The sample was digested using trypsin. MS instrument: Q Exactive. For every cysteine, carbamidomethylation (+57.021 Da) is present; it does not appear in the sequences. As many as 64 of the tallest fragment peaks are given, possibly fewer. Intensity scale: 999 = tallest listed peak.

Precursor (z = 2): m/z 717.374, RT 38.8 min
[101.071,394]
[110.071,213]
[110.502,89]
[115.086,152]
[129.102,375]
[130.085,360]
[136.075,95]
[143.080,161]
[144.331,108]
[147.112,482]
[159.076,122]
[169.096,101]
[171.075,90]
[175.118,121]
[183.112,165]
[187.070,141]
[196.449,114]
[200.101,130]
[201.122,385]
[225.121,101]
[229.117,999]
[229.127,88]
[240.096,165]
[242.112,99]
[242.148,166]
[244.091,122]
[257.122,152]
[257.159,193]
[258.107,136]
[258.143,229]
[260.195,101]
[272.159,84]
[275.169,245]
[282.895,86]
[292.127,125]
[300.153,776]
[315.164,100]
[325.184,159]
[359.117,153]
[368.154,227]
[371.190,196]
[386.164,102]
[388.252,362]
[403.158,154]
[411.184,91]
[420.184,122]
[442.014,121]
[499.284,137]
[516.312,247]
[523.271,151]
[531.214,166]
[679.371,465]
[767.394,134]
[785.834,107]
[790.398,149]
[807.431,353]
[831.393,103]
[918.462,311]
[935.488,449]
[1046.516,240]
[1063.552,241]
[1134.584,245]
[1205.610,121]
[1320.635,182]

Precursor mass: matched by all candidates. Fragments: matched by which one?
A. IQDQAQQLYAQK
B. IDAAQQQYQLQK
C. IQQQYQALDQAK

B
b and y ions that find a matching peak: 4 for A, 14 for B and 3 for C.

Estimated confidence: very strong, 99%
Assignments: 147.11: y1, 275.17: y2, 388.25: y3, 516.31: y4, 679.37: y5, 807.43: y6, 935.49: y7, 1063.55: y8, 1134.58: y9, 1205.61: y10, 1320.64: y11, 229.12: b2, 300.15: b3, 371.19: b4, 129.10: y1-H2O, 130.09: y1-NH3, 257.16: y2-H2O, 258.14: y2-NH3, 499.28: y4-NH3, 790.40: y6-NH3, 918.46: y7-NH3, 1046.52: y8-NH3, 201.12: a2, 272.16: a3, 115.09: internal AA-CO, 143.08: internal AA, 159.08: internal DA-CO, 187.07: internal DA, 200.10: internal AQ, 229.13: internal QQ-CO, 242.15: internal QL, 257.12: internal QQ, 258.11: internal DAA, 292.13: internal QY, 386.16: internal DAAQ, 420.18: internal QQY, 101.07: imm(Q), 136.08: imm(Y)